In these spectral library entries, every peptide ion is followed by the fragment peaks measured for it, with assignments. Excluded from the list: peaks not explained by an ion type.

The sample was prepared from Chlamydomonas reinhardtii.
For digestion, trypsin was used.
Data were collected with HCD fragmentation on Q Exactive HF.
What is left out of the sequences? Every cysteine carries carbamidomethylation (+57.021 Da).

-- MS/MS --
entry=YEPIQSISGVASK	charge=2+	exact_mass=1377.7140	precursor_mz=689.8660
mz           Rel. Int.    Annotation
101.072      13           imm. Q
129.102      14           y1-H2O
136.076      64           imm. Y
147.113      11           y1
183.149      100          int(PI-CO)
211.144      43           int(PI)
228.134      13           int(GVA)
234.145      13           y2
265.118      56           a2
293.113      32           b2
305.182      18           y3
339.203      30           int(PIQ)
426.234      11           int(PIQS)
461.273      10           y5
543.811      28           y11++
548.304      29           y6
661.390      12           y7
748.420      44           y8
858.470      7            y9-H2O
859.456      23           y9-NH3
876.476      51           y9
989.558      13           y10
1086.612     30           y11
Match confidence: 99%